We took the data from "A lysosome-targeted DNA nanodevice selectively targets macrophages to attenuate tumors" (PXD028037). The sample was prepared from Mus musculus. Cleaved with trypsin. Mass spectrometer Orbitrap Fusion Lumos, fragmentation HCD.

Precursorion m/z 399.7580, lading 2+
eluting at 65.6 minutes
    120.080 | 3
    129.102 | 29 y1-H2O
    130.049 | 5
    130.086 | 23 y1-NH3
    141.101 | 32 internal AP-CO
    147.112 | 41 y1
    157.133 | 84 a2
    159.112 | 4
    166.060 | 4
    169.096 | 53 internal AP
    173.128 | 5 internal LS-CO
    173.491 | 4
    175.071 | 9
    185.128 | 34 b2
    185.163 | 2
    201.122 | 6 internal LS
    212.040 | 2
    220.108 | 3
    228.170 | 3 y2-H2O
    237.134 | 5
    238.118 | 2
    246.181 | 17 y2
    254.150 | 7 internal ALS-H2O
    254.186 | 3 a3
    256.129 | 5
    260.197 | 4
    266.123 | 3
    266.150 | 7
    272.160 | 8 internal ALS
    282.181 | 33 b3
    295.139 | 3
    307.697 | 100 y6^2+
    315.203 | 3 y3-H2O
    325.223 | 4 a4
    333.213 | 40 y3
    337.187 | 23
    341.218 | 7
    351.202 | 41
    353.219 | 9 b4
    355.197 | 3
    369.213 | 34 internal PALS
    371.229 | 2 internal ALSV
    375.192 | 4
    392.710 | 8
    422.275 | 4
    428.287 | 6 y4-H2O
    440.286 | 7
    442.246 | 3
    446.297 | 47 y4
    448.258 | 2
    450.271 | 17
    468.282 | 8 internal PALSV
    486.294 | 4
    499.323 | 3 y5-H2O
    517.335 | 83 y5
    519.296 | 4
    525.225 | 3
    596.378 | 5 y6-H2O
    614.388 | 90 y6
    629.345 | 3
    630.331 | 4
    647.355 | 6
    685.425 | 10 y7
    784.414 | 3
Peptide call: LAPALSVK
Certainty: 99%
Mods: none
Intensity explained: 80%
Bonds covered: 7 of 7
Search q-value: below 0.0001
Protein: Transaldolase (Taldo1, Q93092)
Organism: Mus musculus
Measured neutral mass: 797.501 Da
Residues whose order the peaks leave open: none